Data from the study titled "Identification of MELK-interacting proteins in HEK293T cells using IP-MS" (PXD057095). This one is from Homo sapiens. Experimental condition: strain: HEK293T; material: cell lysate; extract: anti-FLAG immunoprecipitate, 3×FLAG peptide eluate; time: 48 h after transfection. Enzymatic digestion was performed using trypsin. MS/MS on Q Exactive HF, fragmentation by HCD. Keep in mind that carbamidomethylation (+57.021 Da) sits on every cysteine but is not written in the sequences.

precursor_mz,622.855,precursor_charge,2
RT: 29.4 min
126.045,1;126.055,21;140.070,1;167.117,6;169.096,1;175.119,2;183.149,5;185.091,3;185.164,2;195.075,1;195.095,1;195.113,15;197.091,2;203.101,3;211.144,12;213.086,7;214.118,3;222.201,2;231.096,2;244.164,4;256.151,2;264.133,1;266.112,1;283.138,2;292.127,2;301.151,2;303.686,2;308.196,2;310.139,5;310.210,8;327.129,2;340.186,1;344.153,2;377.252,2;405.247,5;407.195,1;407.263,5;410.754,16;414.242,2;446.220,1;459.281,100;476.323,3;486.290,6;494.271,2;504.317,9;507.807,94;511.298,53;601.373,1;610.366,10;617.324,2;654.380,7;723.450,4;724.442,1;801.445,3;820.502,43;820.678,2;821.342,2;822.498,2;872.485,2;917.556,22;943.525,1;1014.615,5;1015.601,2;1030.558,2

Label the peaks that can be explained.
  175.119 y1
  414.242 y4
  511.298 y5
  610.366 y6
  723.450 y7
  820.502 y8
  410.754 y8++
  917.556 y9
  459.281 y9++
  1014.615 y10
  507.807 y10++
  231.096 b2
  494.271 y5-NH3
  213.086 b2-H2O
  310.139 b3-H2O
  407.195 b4-H2O
  617.324 b6-H2O
  203.101 a2
  167.117 int. PP-CO
  169.096 int. PA
  183.149 int. PL-CO
  195.113 int. PP
  211.144 int. PL
  308.196 int. PPL
  310.210 int. PLV
  405.247 int. PPPL
  407.263 int. PPLV
  504.317 int. PPPLV
  601.373 int. PPPLVP

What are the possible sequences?
ETPPPLVPPAAR
ID confidence: 99%
Not ruled out: none close

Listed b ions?
b2.

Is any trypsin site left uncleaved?
No.